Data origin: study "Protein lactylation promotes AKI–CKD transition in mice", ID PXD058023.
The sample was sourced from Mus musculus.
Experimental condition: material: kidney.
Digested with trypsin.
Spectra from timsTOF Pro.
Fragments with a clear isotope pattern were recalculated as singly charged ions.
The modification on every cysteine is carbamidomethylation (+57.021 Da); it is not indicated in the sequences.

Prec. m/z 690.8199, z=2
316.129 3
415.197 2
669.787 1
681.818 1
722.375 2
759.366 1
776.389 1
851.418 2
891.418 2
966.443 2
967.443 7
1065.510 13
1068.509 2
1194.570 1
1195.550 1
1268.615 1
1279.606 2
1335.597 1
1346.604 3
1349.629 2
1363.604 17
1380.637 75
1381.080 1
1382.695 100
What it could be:
  WEVDEMK[hydroxyisobutyryl]ETK (very weak, 30%)
  WEVDEMKETK[hydroxyisobutyryl] (very weak, 5%)
These differ only in where the modification sits.
Explained peaks (top candidate):
316.129 3 b2
415.197 2 b3
669.787 1 unassigned
681.818 1 prec-H2O 2+
722.375 2 y5
759.366 1 unassigned
776.389 1 unassigned
851.418 2 y6
891.418 2 unassigned
966.443 2 y7
967.443 7 unassigned
1065.510 13 y8
1068.509 2 unassigned
1194.570 1 unassigned
1195.550 1 unassigned
1268.615 1 unassigned
1279.606 2 unassigned
1335.597 1 unassigned
1346.604 3 unassigned
1349.629 2 unassigned
1363.604 17 unassigned
1380.637 75 prec
1381.080 1 unassigned
1382.695 100 unassigned